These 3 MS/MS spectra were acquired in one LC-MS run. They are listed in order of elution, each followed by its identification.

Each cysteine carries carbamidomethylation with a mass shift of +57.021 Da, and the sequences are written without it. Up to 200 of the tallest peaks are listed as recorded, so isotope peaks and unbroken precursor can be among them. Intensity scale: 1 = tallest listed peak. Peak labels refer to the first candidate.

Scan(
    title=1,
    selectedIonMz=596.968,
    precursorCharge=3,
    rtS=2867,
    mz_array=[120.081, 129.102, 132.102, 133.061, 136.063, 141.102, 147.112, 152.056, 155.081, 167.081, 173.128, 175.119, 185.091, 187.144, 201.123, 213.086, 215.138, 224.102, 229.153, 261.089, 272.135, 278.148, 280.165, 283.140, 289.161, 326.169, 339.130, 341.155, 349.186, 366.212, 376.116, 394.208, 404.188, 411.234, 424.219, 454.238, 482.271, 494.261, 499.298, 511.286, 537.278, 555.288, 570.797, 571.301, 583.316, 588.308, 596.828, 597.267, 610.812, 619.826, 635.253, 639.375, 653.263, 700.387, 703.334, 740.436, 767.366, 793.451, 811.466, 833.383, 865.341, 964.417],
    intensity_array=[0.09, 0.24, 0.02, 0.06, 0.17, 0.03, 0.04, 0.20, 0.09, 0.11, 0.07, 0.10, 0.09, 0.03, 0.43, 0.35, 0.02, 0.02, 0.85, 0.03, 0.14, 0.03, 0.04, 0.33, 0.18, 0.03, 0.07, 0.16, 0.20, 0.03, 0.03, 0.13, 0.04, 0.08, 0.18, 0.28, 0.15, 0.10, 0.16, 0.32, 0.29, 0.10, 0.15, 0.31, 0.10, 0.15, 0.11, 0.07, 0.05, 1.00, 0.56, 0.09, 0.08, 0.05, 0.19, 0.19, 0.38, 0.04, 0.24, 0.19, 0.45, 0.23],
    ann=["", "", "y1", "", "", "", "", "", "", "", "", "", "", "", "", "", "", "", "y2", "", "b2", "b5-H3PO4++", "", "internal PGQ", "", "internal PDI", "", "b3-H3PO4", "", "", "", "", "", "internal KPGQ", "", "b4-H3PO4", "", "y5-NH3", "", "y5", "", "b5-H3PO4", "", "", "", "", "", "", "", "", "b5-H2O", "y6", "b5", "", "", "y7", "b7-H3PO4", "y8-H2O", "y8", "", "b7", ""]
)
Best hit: RDS[Phospho]ITPDIATKPGQPL, probability 98%

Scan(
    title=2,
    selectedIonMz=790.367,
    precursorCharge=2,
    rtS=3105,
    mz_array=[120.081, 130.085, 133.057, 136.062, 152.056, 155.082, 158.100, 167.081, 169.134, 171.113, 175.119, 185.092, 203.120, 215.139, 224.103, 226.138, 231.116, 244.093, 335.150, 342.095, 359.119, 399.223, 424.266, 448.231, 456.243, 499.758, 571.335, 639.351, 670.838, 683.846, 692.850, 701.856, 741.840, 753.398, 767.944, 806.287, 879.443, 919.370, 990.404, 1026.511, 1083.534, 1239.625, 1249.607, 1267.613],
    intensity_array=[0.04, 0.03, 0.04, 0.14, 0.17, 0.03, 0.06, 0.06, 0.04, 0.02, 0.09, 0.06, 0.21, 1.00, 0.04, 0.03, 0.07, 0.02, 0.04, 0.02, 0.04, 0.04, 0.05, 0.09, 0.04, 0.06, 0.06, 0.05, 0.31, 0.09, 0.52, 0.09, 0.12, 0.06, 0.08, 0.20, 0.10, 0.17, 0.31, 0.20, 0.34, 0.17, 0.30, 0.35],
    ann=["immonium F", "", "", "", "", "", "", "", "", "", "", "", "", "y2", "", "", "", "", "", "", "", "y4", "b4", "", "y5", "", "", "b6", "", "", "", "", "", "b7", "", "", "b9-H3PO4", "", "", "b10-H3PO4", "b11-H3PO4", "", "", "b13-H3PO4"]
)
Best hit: RGPLSQNGS[Phospho]FGPSPV, probability 99%

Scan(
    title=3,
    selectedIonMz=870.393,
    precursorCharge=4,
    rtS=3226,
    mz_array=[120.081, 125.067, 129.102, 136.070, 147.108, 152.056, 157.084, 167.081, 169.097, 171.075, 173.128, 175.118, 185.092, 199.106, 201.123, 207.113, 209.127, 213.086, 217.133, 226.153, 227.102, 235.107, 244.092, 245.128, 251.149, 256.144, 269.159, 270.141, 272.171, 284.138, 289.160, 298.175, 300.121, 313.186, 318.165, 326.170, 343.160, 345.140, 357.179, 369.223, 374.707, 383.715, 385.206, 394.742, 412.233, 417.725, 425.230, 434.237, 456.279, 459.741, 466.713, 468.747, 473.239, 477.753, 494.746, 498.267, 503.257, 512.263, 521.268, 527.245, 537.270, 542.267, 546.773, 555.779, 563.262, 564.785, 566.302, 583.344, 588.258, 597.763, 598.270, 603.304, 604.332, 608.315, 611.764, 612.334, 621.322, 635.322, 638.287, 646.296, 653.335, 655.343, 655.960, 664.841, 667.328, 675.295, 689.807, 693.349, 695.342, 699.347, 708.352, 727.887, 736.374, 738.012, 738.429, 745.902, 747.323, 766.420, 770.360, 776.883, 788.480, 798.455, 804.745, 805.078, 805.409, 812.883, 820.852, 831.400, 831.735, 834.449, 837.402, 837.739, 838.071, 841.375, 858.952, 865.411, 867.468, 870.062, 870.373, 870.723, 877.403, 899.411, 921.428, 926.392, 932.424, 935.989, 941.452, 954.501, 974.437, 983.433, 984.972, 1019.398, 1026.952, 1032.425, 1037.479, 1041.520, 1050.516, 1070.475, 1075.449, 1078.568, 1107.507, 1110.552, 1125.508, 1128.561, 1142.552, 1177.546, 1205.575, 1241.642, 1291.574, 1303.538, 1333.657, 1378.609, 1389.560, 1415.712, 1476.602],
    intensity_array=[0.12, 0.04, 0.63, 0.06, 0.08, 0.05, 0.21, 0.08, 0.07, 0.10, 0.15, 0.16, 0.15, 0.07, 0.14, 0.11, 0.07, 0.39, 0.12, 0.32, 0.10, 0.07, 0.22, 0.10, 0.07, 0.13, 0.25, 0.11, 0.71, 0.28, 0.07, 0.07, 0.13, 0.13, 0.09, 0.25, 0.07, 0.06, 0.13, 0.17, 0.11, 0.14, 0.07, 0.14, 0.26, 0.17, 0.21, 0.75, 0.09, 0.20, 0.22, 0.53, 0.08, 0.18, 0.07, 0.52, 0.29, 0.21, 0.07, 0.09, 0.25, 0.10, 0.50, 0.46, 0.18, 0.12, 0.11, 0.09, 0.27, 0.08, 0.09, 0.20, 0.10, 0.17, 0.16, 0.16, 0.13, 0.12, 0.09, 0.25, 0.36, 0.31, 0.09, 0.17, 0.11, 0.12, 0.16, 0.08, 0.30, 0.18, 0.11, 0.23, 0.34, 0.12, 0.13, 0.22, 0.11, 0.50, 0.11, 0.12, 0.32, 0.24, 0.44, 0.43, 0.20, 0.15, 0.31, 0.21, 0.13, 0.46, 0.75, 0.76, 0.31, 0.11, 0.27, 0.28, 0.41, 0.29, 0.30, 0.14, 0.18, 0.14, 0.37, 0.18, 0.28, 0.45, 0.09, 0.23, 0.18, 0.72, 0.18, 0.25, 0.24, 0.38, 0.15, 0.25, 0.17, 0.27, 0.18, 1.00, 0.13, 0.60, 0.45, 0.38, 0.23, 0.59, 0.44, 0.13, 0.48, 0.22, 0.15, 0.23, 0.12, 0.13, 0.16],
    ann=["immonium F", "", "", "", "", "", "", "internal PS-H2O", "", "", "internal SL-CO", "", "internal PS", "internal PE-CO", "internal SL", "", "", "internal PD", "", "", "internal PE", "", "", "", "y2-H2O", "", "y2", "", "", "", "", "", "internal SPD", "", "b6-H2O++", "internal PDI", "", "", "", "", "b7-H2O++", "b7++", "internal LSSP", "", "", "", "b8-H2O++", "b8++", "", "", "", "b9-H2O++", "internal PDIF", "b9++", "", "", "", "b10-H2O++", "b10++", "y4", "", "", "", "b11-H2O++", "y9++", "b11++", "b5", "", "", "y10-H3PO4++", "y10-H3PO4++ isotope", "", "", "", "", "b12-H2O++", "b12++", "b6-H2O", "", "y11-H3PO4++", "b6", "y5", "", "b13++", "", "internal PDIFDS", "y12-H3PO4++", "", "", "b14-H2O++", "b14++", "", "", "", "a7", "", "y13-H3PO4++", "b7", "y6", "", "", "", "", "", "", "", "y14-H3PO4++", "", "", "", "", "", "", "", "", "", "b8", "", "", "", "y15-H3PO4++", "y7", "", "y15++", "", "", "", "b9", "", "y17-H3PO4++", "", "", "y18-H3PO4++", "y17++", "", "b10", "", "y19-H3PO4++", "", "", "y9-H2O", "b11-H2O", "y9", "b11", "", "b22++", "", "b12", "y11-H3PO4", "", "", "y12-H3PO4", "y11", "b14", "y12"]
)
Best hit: RPPSQSLTSSSLSSPDIFDSPS[Phospho]PEEDKEEHI, probability 95%

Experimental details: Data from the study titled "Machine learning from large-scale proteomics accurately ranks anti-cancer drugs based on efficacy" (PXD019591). Species sampled: Homo sapiens. Recorded for this sample: material: cancer cell line. Cleavage enzyme: trypsin. The instrument in this experiment was Q Exactive Plus.